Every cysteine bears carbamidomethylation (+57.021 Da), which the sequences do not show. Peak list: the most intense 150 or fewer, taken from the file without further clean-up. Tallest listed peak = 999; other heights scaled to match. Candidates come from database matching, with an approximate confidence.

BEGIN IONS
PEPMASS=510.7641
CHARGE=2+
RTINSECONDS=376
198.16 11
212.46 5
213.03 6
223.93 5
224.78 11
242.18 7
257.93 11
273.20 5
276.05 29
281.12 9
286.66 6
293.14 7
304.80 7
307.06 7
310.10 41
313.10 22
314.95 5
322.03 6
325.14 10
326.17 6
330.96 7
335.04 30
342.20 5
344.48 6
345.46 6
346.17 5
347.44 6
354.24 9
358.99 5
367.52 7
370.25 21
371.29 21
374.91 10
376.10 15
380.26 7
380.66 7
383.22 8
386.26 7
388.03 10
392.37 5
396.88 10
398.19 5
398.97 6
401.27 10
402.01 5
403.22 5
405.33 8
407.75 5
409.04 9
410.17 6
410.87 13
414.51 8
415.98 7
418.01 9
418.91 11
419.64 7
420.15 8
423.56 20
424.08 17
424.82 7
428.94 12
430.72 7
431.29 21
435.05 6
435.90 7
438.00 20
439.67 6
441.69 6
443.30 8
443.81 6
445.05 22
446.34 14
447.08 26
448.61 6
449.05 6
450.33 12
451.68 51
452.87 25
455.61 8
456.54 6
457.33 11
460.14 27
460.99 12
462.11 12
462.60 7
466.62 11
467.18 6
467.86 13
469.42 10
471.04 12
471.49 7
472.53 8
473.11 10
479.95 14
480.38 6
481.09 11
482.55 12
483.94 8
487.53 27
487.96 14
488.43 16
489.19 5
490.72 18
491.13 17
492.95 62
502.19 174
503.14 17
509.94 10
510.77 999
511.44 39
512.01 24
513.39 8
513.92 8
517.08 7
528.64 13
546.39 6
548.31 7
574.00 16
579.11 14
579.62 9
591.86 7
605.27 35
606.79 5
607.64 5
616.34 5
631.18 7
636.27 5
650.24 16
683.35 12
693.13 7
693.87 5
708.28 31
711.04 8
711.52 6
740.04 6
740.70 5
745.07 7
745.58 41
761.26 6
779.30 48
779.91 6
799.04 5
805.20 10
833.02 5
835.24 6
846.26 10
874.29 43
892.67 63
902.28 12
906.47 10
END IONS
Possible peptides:
1. KLEATSDEK (prob. 95%)
Modifications: none
Mass error: +0.1 ppm
Bond coverage: 6 of 8
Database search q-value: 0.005
Taxon: Mus musculus
Measured neutral mass: 1019.514 Da
Peak labels: b2 (242.18), y2 (276.05), b3-NH3 (354.24), y8++ (447.08), y4-H2O (460.14), prec-H2O++ (502.19), y5 (579.11), y6 (650.24), b7 (745.58), y7 (779.30), b8 (874.29), y8 (892.67)

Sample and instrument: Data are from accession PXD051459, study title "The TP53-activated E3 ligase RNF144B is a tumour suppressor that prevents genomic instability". The analysed material came from Mus musculus. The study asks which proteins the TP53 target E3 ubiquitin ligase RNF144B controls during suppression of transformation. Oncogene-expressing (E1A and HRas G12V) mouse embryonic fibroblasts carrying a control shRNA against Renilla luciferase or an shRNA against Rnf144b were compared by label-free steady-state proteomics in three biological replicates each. The sample: material: oncogene-expressing (E1A, HRas G12V) mouse embryonic fibroblasts; genotype: Rnf144b knockdown (shRNA); medium: DMEM with 10% FBS. Enzymatic digestion was performed using trypsin. The spectra come from Orbitrap Eclipse, and fragmentation was by HCD. Low-resolution MS/MS; allow 0.5 m/z on fragment masses.